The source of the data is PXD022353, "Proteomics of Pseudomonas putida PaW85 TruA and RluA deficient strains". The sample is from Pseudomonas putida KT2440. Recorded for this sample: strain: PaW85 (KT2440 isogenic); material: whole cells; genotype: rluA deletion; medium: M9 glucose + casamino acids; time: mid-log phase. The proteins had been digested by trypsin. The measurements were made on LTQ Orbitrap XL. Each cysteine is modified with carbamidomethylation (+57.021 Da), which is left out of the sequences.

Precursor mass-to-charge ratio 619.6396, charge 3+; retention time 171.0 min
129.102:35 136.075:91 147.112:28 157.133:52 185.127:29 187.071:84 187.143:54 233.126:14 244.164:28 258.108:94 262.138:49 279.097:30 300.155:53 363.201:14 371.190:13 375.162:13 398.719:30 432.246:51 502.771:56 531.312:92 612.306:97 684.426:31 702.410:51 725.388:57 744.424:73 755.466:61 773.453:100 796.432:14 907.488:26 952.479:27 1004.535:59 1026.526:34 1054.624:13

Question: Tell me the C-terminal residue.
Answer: It is lysine (K).

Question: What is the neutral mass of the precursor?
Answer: The m/z less the proton mass (1.00728), all multiplied by 3, is 1855.897 Da.

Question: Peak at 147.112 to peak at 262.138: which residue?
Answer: Gap: 115.026 | Match: aspartate (D) | Residue mass: 115.027

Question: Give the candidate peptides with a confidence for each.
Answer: ADAFVYDAPYNVVAVDK
Estimated probability: 0.99

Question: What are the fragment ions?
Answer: {"b3": 258.108, "y5": 531.312, "Imm-Y": 136.075, "b2": 187.071, "y7": 744.424, "y9": 1004.535, "y9++": 502.771, "y4": 432.246, "y2": 262.138, "y1-H2O": 129.102, "YD internal": 279.097, "y1": 147.112, "y8": 907.488, "PYN internal": 375.162}
Further peaks fit a co-eluting peptide: SRPAAELASSLANLGATVK, charge 3, m/z 619.34; its peaks: b6 612.306, y7 702.410, b7 725.388, y8 773.453, b8 796.432